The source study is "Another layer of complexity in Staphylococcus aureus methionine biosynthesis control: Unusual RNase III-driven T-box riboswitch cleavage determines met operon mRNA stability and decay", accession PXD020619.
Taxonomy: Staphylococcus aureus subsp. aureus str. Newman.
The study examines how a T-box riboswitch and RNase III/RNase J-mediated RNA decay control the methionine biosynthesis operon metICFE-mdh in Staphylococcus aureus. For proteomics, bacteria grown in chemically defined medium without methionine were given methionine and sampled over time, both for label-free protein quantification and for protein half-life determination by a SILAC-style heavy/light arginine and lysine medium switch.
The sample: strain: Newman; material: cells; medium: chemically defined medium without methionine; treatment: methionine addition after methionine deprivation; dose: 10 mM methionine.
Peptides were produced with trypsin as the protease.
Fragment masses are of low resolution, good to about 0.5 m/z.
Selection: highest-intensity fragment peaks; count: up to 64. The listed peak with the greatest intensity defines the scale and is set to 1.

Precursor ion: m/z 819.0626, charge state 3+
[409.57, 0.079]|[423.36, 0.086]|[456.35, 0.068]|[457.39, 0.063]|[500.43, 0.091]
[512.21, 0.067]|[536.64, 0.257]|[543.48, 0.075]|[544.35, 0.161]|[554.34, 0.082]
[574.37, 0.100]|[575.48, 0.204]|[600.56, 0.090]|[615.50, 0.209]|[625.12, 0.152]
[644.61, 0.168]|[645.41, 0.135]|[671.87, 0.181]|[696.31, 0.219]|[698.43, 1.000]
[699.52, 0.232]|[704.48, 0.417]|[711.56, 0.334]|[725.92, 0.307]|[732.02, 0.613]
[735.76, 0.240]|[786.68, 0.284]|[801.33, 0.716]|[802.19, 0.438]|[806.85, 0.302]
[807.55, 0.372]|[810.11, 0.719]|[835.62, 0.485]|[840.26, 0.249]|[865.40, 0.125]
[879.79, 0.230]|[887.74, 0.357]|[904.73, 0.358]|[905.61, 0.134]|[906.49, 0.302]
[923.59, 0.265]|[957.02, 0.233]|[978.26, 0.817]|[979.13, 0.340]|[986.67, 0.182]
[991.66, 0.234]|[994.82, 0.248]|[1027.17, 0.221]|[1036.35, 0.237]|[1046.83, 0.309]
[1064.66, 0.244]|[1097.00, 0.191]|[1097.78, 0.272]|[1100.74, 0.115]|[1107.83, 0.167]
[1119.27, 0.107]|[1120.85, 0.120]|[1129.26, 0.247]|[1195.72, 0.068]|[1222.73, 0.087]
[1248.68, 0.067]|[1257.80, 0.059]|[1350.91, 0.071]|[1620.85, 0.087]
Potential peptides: {"VYTHFEEYVTDHVHPMTALR(+10)": 0.99}
PTMs: a heavy SILAC label on R20
Calculated mass: 2454.1666 Da
Precursor error: -0.2 ppm
Species: Staphylococcus aureus
Order taken from the database: V1-Y2, Y8-V9, T10-D11, H12-V13, P15-R20
Fragment annotation:
  698.43 y6
  835.62 y7
  536.64 y9++
  644.61 y11++
  840.26 y14++
  904.73 y15++
  978.26 y16++
  1046.83 y17++
  1097.00 y18++
  732.02 y18+++
  906.49 b7
  1620.85 b13
  879.79 b14++
  699.52 y6 M+1